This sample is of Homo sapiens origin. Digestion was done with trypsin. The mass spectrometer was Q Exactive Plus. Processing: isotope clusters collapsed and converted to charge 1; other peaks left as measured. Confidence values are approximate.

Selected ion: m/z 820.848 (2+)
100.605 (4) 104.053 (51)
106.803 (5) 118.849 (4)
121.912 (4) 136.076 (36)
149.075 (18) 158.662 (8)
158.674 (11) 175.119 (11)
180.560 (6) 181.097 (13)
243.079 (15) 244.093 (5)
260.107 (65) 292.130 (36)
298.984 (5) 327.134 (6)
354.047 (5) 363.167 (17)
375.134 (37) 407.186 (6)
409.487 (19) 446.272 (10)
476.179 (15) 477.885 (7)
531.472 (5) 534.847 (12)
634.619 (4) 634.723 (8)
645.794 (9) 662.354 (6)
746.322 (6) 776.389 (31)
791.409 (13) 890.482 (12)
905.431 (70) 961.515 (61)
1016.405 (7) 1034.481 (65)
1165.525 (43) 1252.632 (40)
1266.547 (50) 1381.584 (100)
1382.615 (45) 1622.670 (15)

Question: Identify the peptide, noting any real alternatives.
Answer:
- MQDTMEENSESALR: 0.99

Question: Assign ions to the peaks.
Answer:
104.053 imm. M
175.119 y1
243.079 b2-NH3
244.093 QD internal
260.107 b2
375.134 b3
446.272 y4
476.179 b4
662.354 y6
746.322 y13-H2O²⁺
776.389 y7
905.431 y8
1034.481 y9
1165.525 y10
1266.547 y11
1381.584 y12